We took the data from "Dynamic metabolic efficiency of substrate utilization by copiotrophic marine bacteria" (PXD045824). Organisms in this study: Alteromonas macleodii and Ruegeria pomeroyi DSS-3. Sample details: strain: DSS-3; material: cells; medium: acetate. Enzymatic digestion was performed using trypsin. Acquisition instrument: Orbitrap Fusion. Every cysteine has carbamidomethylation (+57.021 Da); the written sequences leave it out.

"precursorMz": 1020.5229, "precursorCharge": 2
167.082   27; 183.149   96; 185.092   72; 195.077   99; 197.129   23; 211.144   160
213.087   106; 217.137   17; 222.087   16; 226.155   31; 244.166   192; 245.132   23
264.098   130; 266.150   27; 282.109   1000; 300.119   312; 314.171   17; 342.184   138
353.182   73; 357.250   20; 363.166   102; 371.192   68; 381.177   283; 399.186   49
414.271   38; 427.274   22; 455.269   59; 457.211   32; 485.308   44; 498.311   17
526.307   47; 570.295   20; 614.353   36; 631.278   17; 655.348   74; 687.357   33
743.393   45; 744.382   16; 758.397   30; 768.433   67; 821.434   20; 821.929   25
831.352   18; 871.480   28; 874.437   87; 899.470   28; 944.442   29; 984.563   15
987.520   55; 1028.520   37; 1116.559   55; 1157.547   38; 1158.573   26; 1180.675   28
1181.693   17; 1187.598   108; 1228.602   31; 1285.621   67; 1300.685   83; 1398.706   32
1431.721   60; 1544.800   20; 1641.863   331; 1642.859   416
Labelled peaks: 244.166 y2, 357.250 y3, 414.271 y4, 485.308 y5, 614.353 y6, 743.393 y7, 874.437 y8, 987.520 y9, 1116.559 y10, 1187.598 y11, 1300.685 y12, 1431.721 y13, 1544.800 y14, 1641.863 y15, 821.434 y15²⁺, 213.087 b2, 300.119 b3, 399.186 b4, 226.155 y2-H2O, 195.077 b2-H2O, 282.109 b3-H2O, 381.177 b4-H2O, 185.092 a2, 371.192 a4, 183.149 int PL-CO, 197.129 int VP, 211.144 int PL, 217.137 int LM-CO, 245.132 int LM, 314.171 int LAE, 342.184 int PLM, 455.269 int PLML, 526.307 int PLMLA, 655.348 int PLMLAE, 821.929 y15²⁺ M+1, 1642.859 y15 M+1
Match: DPSVPLMLAELMEEAGLPK - secure, 99%
Elemental formula: C90H150N20O29S2 | Calculated monoisotopic mass: 2039.0319 Da | Matched intensity: 81% | Stretches of unproven order: D1-P2, P18-K19